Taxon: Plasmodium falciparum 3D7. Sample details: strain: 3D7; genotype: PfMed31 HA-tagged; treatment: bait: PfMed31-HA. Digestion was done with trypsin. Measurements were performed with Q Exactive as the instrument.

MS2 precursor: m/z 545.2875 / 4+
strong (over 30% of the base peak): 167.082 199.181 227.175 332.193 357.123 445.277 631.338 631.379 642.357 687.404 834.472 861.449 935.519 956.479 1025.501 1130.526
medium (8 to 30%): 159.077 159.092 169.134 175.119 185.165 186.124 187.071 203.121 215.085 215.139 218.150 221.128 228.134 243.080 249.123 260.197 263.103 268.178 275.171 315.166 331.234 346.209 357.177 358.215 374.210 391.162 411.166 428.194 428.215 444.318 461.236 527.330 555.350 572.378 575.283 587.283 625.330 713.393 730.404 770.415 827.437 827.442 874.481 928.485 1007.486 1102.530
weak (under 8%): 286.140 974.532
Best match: KRIEDAGGEC(pam)LTFDQLALK [probable]
Mass error: +2.7 ppm
Explained intensity: 40%
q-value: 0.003
Taxon: Plasmodium falciparum
Order not shown by the fragments: K1-E4, L18-K19
Explained peaks: b9 at 956.479; y6 at 687.404; y7 at 834.472; b10 at 1130.526; y8 at 935.519; b5 at 642.357; y3 at 331.234; b5-NH3 at 625.330; a9 at 928.485; int DQL at 357.177; b8 at 827.437; y2 at 260.197; a10 at 1102.530; int FDQ at 391.162; b7 at 770.415; y5 at 572.378; int DQLA at 428.215; y4 at 444.318; b6 at 713.393; b4 at 527.330; y5-NH3 at 555.350; b2-NH3 at 268.178